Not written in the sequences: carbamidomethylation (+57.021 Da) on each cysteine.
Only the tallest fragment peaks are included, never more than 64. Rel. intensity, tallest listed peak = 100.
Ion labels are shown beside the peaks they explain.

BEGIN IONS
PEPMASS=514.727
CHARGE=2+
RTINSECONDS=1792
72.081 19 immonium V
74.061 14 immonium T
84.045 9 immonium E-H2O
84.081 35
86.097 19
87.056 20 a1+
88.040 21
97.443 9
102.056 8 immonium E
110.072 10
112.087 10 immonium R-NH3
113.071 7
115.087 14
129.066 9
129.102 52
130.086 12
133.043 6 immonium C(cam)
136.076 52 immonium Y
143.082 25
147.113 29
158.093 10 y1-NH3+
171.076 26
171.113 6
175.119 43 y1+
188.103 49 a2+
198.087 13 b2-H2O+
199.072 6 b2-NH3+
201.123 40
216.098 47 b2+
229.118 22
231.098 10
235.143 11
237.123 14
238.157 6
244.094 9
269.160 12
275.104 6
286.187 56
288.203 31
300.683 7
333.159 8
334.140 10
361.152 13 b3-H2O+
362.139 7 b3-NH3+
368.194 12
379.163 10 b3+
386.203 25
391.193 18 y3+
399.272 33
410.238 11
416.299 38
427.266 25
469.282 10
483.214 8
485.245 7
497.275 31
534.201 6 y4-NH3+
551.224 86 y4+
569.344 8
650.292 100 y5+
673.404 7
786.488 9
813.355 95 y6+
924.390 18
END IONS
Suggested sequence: NTYVCSER
Estimated probability: 0.99
Intensity explained: 46% | Cleavages seen: 5 of 7 | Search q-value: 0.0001 | Protein: MAP/microtubule affinity-regulating kinase 3 (Mark3, Q03141) | Residues: 506-513 | Taxon: Mus musculus | Neutral mass: 1027.439 Da | Order taken from the database: N1-T2, S6-E7

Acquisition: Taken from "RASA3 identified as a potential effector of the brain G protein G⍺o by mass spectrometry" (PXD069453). Species: Mus musculus. Conditions of this sample: material: whole brain lysate immunoprecipitate; treatment: anti-Gαo IP, GDP; dose: 100 µM nucleotide; extract: gel plug in-gel tryptic digest. Digestion was done with trypsin. Instrument: Q Exactive Plus (fragmentation by HCD).